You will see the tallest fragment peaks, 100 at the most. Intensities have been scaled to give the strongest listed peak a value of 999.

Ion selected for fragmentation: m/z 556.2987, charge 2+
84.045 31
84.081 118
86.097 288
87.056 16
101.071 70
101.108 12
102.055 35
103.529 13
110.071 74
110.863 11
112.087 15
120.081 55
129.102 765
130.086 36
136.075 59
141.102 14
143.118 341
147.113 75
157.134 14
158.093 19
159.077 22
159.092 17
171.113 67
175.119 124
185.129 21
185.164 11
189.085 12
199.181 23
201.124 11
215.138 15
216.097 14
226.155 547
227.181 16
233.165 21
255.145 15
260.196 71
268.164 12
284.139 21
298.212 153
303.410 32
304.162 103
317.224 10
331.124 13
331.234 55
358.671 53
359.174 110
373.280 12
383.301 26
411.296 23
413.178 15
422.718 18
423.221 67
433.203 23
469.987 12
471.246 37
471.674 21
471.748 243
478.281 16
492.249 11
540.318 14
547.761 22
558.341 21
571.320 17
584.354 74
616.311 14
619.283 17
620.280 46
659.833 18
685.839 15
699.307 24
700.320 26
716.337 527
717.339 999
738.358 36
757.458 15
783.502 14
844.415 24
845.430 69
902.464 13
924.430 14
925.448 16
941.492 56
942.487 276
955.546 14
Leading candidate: GLPKPWEER (firm, 99%)
Mods: none
Precursor mass error: +0.6 ppm
Intensity explained: 30%
Bonds covered: 7 of 8
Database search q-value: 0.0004
Neutral mass: 1110.583 Da
Peak labels: 716.337 -> y5; 143.118 -> a2; 86.097 -> imm(L/I); 175.119 -> y1; 84.081 -> imm(K-NH3); 304.162 -> y2; 171.113 -> b2; 941.492 -> y7; 358.671 -> y5(2+); 471.246 -> y7(2+); 102.055 -> imm(E); 84.045 -> imm(E-H2O); 699.307 -> y5-NH3; 433.203 -> y3; 158.093 -> y1-NH3; 422.718 -> y6(2+); 159.092 -> imm(W); 619.283 -> y4; 112.087 -> imm(R-NH3); 101.108 -> imm(K); 268.164 -> b3

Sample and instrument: The biological source of the sample is Homo sapiens. Recorded for this sample: material: anti-Flag immunoprecipitate from whole-cell lysate; extract: Flag affinity pull-down, SDS-PAGE gel bands. Digestion: trypsin. The instrument in this experiment was Q Exactive HF; ions were fragmented by HCD.